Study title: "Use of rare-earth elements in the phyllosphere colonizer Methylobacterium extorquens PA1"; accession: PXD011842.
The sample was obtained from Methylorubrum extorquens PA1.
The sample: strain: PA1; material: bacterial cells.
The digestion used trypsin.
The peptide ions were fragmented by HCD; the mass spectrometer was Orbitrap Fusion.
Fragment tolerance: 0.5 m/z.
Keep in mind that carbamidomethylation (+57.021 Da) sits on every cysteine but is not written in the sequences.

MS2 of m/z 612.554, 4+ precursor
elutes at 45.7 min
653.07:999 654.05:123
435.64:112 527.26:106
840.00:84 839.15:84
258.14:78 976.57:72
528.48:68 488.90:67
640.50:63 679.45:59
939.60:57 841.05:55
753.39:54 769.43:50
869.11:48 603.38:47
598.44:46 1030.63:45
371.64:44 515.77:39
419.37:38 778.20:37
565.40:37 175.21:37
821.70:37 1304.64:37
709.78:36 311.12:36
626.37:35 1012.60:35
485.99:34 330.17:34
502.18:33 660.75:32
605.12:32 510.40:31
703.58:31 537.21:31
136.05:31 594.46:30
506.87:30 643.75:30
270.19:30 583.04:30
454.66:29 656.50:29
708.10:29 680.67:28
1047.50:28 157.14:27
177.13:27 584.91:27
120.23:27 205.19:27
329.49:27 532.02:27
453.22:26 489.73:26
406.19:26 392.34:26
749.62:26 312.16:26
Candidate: IRTGVLESSSIPCAHCGGSGFVR
Match confidence: 99%
Elemental formula: C102H167N33O33S2 | Source protein: Ribonuclease E (rne, A0AAX3WBP7) | Location: 660-682 | Order not shown by the fragments: I1-R2, T3-V5, P12-C13, H15-C16, S19-V22
Peak identities:
y_1 175.21
y_5 565.40
y_7 679.45
y_9 976.57
y_10 1047.50
y_12 1304.64
y_12++ 653.07
y_12+++ 435.64
y_16++ 840.00
b_2 270.19
b_5 527.26
b_6 640.50
b_7 769.43
b_10 1030.63
y_1-H2O 157.14
b_5-NH3 510.40
b_10-H2O 1012.60
imm(F) 120.23